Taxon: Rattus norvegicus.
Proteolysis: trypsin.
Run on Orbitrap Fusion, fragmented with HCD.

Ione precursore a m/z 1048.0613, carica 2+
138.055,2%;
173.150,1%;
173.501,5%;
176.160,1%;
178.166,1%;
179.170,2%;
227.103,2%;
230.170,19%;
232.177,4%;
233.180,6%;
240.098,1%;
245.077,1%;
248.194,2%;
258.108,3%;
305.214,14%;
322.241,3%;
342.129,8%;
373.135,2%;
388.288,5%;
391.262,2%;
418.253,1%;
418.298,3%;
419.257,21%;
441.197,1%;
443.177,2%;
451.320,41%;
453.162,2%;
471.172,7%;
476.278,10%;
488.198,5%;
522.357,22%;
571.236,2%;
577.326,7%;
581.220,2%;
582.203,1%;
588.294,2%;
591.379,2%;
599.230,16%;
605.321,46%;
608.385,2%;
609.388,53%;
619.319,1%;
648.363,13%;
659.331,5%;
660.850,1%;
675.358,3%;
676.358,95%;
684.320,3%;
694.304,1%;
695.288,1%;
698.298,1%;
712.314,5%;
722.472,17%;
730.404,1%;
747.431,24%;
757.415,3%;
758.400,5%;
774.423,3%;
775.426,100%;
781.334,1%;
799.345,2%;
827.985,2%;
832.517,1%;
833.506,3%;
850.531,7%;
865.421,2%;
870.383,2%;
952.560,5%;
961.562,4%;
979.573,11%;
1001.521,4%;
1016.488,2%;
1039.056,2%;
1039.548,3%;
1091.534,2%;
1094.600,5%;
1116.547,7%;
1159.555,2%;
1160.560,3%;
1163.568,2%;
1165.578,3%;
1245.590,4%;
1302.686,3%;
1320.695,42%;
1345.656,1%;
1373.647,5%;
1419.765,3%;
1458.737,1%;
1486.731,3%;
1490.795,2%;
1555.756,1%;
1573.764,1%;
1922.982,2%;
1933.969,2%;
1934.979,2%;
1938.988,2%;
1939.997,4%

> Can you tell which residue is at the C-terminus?
That is lysine (K).

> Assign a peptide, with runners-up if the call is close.
[+304.2071]-NGEAVPEDEQISAK[+304.2071], near certain, 99%

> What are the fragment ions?
775.43 b5; 676.36 b4; 609.39 y3; 605.32 b3; 1320.70 y9; 451.32 y1; 747.43 a5; 522.36 y2; 419.26 b1; 722.47 y4; 599.23 internal-PEDEQ; 305.21 intact tag; 648.36 a4; 979.57 y6; 476.28 b2; 342.13 internal-PED; 577.33 a3; 471.17 internal-PEDE; 850.53 y5; 1116.55 b8; 1373.65 b10; 659.33 b4-NH3; 712.31 internal-PEDEQI; 1094.60 y7; 758.40 b5-NH3; 1001.52 b7; 961.56 y6-H2O; 1245.59 b9; 1039.55 precursor-NH3^2; 1486.73 b11; 258.11 internal-EQ; 1419.77 y10; 757.42 b5-H2O; 1302.69 y9-H2O; 833.51 y5-NH3; 373.14 internal-DEQ; 391.26 a1; 591.38 y3-H2O; 1039.06 precursor-H2O^2; 1490.80 y11; 227.10 internal-PE; 588.29 b3-NH3; 660.85 y9^2; 240.10 internal-EQ-H2O; 1458.74 a11; 1345.66 a10; 441.20 internal-VPED; 1573.76 b12; 1555.76 b12-H2O; 245.08 internal-ED; 832.52 y5-H2O

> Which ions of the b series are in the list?
b1, b2, b3, b4, b5, b7, b8, b9, b10, b11 and b12.

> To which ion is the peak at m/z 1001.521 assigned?
At m/z 1001.521: b7, corresponding to the first 7 residues (NGEAVPE), charge 1+.

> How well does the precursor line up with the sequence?
The calculated value is m/z 1048.0618, and the resulting error is -0.5 ppm.

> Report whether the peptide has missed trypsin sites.
Missed cleavages: none.